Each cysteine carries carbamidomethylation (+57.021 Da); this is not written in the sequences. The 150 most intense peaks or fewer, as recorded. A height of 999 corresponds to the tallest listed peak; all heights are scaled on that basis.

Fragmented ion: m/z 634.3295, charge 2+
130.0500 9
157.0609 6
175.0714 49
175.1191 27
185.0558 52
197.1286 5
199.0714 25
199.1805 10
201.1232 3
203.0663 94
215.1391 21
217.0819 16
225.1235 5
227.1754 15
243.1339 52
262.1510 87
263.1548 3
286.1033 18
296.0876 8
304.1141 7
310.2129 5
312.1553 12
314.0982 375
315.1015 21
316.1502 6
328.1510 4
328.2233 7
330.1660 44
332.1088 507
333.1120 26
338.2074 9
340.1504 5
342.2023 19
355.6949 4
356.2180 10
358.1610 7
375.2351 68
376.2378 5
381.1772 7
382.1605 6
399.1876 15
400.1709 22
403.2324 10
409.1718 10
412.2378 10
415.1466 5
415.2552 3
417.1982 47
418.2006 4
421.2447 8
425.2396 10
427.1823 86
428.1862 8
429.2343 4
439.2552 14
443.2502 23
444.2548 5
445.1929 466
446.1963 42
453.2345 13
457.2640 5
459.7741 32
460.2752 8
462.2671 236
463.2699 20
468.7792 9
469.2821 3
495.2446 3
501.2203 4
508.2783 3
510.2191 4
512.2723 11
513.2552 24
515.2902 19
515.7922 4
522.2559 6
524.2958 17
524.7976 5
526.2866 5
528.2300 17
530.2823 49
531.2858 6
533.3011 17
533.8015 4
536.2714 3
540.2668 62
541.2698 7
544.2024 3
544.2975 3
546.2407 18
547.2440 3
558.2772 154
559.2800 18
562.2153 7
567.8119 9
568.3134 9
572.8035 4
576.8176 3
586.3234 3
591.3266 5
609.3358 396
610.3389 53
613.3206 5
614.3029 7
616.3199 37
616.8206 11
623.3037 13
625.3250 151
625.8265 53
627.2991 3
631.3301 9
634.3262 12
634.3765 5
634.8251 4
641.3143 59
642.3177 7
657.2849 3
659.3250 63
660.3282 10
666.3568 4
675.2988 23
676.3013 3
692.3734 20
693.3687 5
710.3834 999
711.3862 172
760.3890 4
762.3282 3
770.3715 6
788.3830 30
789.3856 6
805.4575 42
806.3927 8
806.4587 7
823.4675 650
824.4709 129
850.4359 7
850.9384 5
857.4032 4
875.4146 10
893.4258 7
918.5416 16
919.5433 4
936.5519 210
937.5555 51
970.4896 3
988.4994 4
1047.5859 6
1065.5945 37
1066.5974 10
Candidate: DSELLTFSLSR - almost certain
Monoisotopic mass: 1266.6456 Da | Bond coverage: 10 of 10 | Precursor neutral mass: 1266.644 Da | Residues the ladder does not order: none
Peaks accounted for: a2 at 175.07 | y1 at 175.12 | b2-H2O at 185.06 | internal-LT-H2O at 197.13 | internal-SE-H2O at 199.07 | internal-LL-CO at 199.18 | internal-SL at 201.12 | b2 at 203.07 | internal-LT at 215.14 | internal-SE at 217.08 | internal-EL-H2O at 225.12 | internal-LL at 227.18 | internal-EL at 243.13 | y2 at 262.15 | y2+i at 263.15 | a3 at 304.11 | internal-LLT-H2O at 310.21 | internal-SEL-H2O at 312.16 | b3-H2O at 314.10 | b3-H2O+i at 315.10 | internal-LLT at 328.22 | internal-SEL at 330.17 | b3 at 332.11 | b3+i at 333.11 | internal-ELL-H2O at 338.21 | y6^2 at 355.69 | internal-ELL at 356.22 | y3 at 375.24 | y3+i at 376.24 | y7-H2O^2 at 403.23 | y7^2 at 412.24 | a4 at 417.20 | a4+i at 418.20 | b4-H2O at 427.18 | b4-H2O+i at 428.19 | internal-SELL at 443.25 | y4-H2O at 444.25 | b4 at 445.19 | b4+i at 446.20 | internal-ELLT at 457.26 | y8-H2O^2 at 459.77 | y8-H2O^2+i at 460.28 | y4 at 462.27 | y4+i at 463.27 | y8^2 at 468.78 | y8^2+i at 469.28 | y9-H2O^2 at 524.30 | y9-H2O^2+i at 524.80 | a5 at 530.28 | a5+i at 531.29 | y9^2 at 533.30 | y9^2+i at 533.80 | b5-H2O at 540.27 | b5-H2O+i at 541.27 | b5 at 558.28 | b5+i at 559.28 | y10-H2O^2 at 567.81 | y10-H2O^2+i at 568.31 | y10^2 at 576.82 | y5-H2O at 591.33 | y5 at 609.34 | y5+i at 610.34 | parent-H2O^2 at 625.33 | parent-H2O^2+i at 625.83 | a6 at 631.33 | parent^2 at 634.33 | parent^2+i at 634.83 | b6-H2O at 641.31 | b6-H2O+i at 642.32 | b6 at 659.33 | b6+i at 660.33 | y6-H2O at 692.37 | y6 at 710.38 | y6+i at 711.39 | b7-H2O at 788.38 | b7-H2O+i at 789.39 | y7-H2O at 805.46 | b7 at 806.39 | y7-H2O+i at 806.46 | y7 at 823.47 | y7+i at 824.47 | b8-H2O at 875.41 | b8 at 893.43 | y8-H2O at 918.54 | y8-H2O+i at 919.54 | y8 at 936.55 | y8+i at 937.56 | b9-H2O at 988.50 | y9-H2O at 1047.59 | y9 at 1065.59 | y9+i at 1066.60

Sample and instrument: Experimental condition: run type: standard. For these spectra the fragmentation method was HCD. Source: synthetic peptides.